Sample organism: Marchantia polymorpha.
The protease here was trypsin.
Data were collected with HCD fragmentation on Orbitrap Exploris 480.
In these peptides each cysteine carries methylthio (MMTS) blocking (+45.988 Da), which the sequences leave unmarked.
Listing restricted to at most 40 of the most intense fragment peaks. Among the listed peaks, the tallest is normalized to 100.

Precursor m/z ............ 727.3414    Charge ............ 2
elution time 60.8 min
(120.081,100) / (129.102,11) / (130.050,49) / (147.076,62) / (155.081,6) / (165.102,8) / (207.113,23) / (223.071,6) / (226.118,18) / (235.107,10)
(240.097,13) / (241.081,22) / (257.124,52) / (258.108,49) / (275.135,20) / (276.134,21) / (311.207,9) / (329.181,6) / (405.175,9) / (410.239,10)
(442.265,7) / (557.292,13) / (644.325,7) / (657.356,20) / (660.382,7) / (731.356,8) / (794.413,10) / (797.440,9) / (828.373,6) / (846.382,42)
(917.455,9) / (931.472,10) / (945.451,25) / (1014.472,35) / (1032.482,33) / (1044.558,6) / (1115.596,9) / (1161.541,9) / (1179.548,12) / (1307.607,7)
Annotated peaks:
mz,ion
147.08,y1+ +Q
275.14,y2+ +Q
329.18,b3+ +KAE
442.27,b4+ +L
557.29,b5+ +D
644.33,b6+ +S
731.36,b7+ +S
846.38,b8+ +D
945.45,b9+ +V
1032.48,b10+ +S
1179.55,b11+ +F
1307.61,b12+ +Q
130.05,y1-NH3+
257.12,y2-H2O+
258.11,y2-NH3+
405.18,y3-NH3+
828.37,b8-H2O+
1014.47,b10-H2O+
1161.54,b11-H2O+
917.46,a9+
207.11,SF-CO internal
235.11,SF internal
276.13,FQ internal
120.08,imm. F
Plausible peptides: {"KAELDSSDVSFQQ": 0.99}
Chemical formula: C61H96N16O25
Error: -3.4 ppm
Matched intensity: 78%
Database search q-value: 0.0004
Peptide ends: one end was not made by the enzyme